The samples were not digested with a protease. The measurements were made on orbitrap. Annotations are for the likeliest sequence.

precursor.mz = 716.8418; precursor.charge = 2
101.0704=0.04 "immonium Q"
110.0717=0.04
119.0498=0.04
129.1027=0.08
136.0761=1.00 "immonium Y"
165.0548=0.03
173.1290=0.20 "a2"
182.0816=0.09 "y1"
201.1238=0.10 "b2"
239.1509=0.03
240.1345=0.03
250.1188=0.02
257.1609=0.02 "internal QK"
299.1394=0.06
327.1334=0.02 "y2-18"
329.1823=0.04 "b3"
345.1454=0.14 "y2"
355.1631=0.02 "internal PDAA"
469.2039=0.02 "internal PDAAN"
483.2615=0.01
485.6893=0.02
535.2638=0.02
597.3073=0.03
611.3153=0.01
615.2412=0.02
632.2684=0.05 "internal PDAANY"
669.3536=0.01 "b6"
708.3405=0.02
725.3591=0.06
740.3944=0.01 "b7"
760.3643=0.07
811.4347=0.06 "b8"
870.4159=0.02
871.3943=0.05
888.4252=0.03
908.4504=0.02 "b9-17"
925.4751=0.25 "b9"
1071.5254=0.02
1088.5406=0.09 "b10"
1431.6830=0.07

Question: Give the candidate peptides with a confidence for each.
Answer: TVQKPDAANYYY
Confidence in the match: very high